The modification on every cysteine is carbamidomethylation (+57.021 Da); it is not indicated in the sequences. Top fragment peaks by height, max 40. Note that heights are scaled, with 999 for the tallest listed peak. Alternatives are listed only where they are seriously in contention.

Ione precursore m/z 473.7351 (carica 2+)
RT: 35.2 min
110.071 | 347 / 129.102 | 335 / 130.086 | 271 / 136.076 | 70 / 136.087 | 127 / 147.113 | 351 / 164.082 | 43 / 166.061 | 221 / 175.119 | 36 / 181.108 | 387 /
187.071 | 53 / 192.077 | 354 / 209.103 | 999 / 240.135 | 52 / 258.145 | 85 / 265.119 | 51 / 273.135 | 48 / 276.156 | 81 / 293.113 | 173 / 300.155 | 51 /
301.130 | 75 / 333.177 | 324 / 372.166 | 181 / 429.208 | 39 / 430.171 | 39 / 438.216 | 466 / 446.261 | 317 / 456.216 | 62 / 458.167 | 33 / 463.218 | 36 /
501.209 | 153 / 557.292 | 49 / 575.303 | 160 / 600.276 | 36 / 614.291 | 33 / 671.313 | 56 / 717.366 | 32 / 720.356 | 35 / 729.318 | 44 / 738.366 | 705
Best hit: AHYEIGEK
Confidence: 99%
Modifications: none
Calculated mass: 945.4556 Da
Matched intensity: 85%
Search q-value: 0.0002
Observed mass: 945.456 Da
Peptide ends: one end was not made by the enzyme
Residues the ladder does not order: none
Identified fragments:
y1 147.113
y2 276.156
y3 333.177
y4 446.261
y5 575.303
y6 738.366
y7^2 438.216
b2 209.103
b3 372.166
b4 501.209
b5 614.291
b6 671.313
y1-18 129.102
y1-17 130.086
y2-18 258.145
y5-18 557.292
y6-18 720.356
y7-18^2 429.208
a2 181.108
internal-GE 187.071
internal-YE-28 265.119
internal-HY-28 273.135
internal-YE 293.113
internal-EIG 300.155
internal-HY 301.130
internal-HYE 430.171
internal-YEIG 463.218
imm H 110.071
imm Y 136.076

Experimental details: Peptides were generated by digestion with trypsin. The instrument in this experiment was Orbitrap Exploris 480; ions were fragmented by HCD.